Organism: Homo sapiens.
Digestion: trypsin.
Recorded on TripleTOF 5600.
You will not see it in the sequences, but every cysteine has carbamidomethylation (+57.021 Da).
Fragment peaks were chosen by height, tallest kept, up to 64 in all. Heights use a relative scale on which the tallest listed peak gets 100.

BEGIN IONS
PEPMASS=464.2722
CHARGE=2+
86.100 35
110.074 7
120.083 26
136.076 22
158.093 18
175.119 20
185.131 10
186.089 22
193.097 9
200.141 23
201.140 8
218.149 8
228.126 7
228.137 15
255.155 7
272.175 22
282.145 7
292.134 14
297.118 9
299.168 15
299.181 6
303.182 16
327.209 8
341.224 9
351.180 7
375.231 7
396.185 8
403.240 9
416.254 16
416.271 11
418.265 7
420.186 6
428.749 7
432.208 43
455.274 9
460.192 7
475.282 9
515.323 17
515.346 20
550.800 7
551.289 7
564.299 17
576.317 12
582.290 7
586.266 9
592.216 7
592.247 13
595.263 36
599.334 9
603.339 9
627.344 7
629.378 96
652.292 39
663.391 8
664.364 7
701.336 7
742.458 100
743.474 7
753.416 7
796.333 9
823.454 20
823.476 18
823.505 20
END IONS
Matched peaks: a2 (158.093), y1 (175.119), b2 (186.089), b3-NH3 (282.145), b3 (299.168), y2 (303.182), b4-NH3 (396.185), y3 (416.254), precursor-H2O²⁺ (455.274), y4 (515.323), y5 (629.378), y6 (742.458), b7 (753.416)
Shortlist:
1. NALNVLQR: 99%
Mass error: +0.1 ppm | Source protein: Exocyst complex component 2 (EXOC2, Q96KP1) | Taxon: Homo sapiens | Observed mass: 926.530 Da | Order not fixed by the main ion series: N1-A2